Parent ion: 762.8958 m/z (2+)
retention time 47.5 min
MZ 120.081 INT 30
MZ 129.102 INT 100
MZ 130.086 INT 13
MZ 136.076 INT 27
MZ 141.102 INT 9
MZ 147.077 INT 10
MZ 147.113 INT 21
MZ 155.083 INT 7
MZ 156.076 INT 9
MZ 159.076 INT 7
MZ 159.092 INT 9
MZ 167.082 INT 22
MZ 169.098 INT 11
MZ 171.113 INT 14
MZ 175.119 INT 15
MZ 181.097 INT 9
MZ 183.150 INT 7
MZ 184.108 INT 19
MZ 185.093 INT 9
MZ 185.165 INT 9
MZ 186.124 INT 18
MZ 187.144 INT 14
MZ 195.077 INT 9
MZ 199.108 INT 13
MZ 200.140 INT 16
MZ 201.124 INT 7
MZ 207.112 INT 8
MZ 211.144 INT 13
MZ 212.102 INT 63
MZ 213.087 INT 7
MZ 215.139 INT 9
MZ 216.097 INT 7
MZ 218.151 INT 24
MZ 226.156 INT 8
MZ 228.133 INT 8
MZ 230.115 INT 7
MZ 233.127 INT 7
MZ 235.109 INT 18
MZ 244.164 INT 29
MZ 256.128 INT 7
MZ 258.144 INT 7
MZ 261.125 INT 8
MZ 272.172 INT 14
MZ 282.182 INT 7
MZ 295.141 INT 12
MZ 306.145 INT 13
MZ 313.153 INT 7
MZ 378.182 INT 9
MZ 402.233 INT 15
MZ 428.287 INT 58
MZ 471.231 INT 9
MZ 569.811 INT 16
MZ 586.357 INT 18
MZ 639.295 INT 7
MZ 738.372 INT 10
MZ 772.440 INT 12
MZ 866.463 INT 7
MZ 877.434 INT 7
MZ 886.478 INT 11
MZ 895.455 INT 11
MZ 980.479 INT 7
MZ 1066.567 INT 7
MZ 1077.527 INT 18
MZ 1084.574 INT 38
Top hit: AGTPNPTNWGTPLAK
Confidence in the match: 99%
Close rivals: -
Modifications: none; Monoisotopic mass: 1523.7732 Da; Error: +2.5 ppm; Intensity explained: 45%; Bond coverage: 8 of 14; Protein: endo-1,3(4)-beta-glucanase (ALT_8583, A0AAN4PQU5); Protein positions: 230-244; Precursor neutral mass: 1523.777 Da; Residues whose order the peaks leave open: A1-T3, P4-N5, P6-T7, G10-T11, P12-L13
Fragment annotation:
129.102  y1-H2O
130.086  y1-NH3
147.113  y1
159.092  Imm-W
200.140  y2-H2O
201.124  y2-NH3
212.102  b3-H2O
218.151  y2
230.115  b3
256.128  int. GTP
282.182  int. PLA
295.141  int. TPN-H2O
313.153  int. TPN
428.287  y4
586.357  y6
772.440  y7
886.478  y8
1066.567  y10-H2O
1084.574  y10

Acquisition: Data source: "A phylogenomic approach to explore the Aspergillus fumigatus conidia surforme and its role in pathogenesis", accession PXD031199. Experimental condition: material: conidial surface peptides (trypsin shaving); medium: potato dextrose agar. Peptides were generated by digestion with trypsin. Run on Q Exactive HF.